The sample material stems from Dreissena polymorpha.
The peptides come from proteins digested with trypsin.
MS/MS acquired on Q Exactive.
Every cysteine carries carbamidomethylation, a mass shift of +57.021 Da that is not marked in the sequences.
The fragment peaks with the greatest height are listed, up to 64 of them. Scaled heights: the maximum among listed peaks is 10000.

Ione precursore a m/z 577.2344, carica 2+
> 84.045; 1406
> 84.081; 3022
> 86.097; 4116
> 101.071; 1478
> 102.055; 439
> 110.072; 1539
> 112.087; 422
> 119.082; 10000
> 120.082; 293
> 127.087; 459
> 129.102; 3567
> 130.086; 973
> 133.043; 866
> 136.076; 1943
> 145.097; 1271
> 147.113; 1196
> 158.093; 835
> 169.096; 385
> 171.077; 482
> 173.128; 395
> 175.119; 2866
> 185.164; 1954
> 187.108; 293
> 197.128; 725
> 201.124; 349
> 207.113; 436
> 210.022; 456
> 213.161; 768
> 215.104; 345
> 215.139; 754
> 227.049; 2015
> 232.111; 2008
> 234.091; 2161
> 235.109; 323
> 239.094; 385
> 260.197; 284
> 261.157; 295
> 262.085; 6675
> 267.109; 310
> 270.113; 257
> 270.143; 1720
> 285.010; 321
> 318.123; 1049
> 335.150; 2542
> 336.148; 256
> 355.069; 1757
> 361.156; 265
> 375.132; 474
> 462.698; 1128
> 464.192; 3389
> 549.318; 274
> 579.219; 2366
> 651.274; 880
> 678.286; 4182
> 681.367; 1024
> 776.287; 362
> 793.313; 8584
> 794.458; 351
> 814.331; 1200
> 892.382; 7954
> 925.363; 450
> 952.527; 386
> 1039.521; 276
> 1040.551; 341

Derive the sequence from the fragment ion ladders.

The uncharged mass of the precursor at m/z 577.2344 (2+) is 1152.454 Da.

Beginning at water plus a proton (19.018), read the y ions from the C-terminus:
y1 175.119: +156.101 = R
y2 335.150: +160.031 = C(+57.02)
y3 464.192: +129.042 = E
y4 579.219: +115.027 = D
y5 678.286: +99.067 = V
y6 793.313: +115.027 = D
y7 892.382: +99.069 = V
Delta mass, final y ion to intact peptide (MH+): 261.08 = a gap consistent with C(+57.02) + T, or M(+15.99) + N

b ladder from the N-terminus, baseline proton = 1.007:
b2 262.085: +261.078 = a gap consistent with C(+57.02) + T, or M(+15.99) + N
b3 361.156: +99.071 = V

Result: (261.078 Da)VDVDECR, incomplete where a mass is shown.

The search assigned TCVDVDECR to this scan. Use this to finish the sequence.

261.078 = TC(cam) (calculated 261.078)
The whole peptide comes to 1152.454 Da, against 1152.454 measured.

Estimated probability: 99%
Fragment ions: 84.045 -> imm. E-H2O, 102.055 -> imm. E, 112.087 -> imm. R-NH3, 133.043 -> imm. C(cam), 158.093 -> y1-NH3+, 175.119 -> y1+, 187.108 -> int VD-CO, 215.104 -> int VD, 234.091 -> a2+, 262.085 -> b2+, 318.123 -> y2-NH3+, 335.150 -> y2+, 361.156 -> b3+, 375.132 -> int CVD, 464.192 -> y3+, 579.219 -> y4+, 678.286 -> y5+, 776.287 -> y6-NH3+, 793.313 -> y6+, 892.382 -> y7+